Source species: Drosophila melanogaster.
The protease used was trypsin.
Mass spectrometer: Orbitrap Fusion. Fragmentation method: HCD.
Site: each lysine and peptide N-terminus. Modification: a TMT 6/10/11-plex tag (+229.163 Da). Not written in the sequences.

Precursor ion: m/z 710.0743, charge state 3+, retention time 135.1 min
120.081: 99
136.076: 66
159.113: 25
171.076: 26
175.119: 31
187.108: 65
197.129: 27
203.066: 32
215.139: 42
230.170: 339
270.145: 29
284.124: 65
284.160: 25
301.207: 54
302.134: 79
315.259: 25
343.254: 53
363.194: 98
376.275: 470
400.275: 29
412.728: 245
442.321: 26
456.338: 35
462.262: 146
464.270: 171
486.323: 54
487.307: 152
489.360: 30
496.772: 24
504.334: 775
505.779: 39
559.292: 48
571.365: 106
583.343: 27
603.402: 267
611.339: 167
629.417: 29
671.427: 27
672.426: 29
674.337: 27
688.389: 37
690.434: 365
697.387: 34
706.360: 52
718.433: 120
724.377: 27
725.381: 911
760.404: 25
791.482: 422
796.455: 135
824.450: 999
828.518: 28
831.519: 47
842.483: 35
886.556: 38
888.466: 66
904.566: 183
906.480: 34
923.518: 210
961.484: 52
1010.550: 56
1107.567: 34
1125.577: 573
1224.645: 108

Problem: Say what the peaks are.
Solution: 376.275 (y1); 504.334 (y2); 603.402 (y3); 690.434 (y4); 791.482 (y5); 904.566 (y6); 301.207 (b1); 464.270 (b2); 611.339 (b3); 725.381 (b4); 824.450 (b5); 923.518 (b6); 1010.550 (b7); 1125.577 (b8); 1224.645 (b9); 486.323 (y2-H2O); 487.307 (y2-NH3); 672.426 (y4-H2O); 886.556 (y6-H2O); 1107.567 (b8-H2O); 583.343 (a3); 697.387 (a4); 796.455 (a5); 159.113 (int. VS-CO); 187.108 (int. VS); 197.129 (int. LT-H2O); 203.066 (int. SD); 215.139 (int. LT); 284.124 (int. VSD-H2O); 302.134 (int. VSD); 120.081 (immonium F); 136.076 (immonium Y); 230.170 (intact tag)

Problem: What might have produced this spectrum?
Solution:
  AYFNVVSDVLTSVQK, probability 0.99
Another precursor seems to contribute: VDDFLSYVTSVAQHYR (3+, m/z 710.37): 175.119 (y1); 559.292 (b3); 674.337 (y5); 706.360 (b4); 906.480 (b6); 961.484 (y8)